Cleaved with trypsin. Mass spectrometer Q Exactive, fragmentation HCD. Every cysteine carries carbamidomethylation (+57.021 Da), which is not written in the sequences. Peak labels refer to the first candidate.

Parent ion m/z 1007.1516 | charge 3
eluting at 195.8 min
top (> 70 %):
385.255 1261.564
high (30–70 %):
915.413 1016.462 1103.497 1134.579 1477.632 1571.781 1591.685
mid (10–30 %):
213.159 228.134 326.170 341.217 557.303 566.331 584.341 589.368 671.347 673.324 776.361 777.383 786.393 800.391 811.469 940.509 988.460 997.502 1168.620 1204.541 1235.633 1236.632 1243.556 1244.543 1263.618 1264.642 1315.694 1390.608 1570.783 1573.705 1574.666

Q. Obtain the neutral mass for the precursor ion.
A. Using (m/z − 1.00728) × 3, the mass is 3018.433 Da.

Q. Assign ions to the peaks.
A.
385.255	y3 +PIR
557.303	y5 +GD
671.347	y6 +N
800.391	y7 +E
915.413	y8 +D
1016.462	y9 +T
1103.497	y10 +S
1204.541	y11 +T
1261.564	y12 +G
1390.608	y13 +E
1477.632	y14 +S
1591.685	y15 +N
213.159	b2 +LV
341.217	b3 +Q
584.341	b6 +GSV
811.469	b9 +AGV
940.509	b10 +E
1168.620	b12 +VE
1315.694	b13 +F
1243.556	y12-H2O
1244.543	y12-NH3
1574.666	y15-NH3
566.331	b6-H2O
228.134	internal VQ
326.170	internal DPI

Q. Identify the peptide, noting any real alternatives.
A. LVQGSVAGVEVEFLNSEGTSTDENGDPIR (prob. 99%)

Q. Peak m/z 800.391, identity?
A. The peak at m/z 800.391 is y7: the last 7 residues (ENGDPIR), charge 1+.

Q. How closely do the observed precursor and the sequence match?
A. A theoretical m/z of 1007.1545 puts the error at -2.9 ppm.

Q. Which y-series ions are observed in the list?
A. y3, y5, y6, y7, y8, y9, y10, y11, y12, y13, y14 and y15.

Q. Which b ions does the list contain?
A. b2, b3, b6, b9, b10, b12 and b13.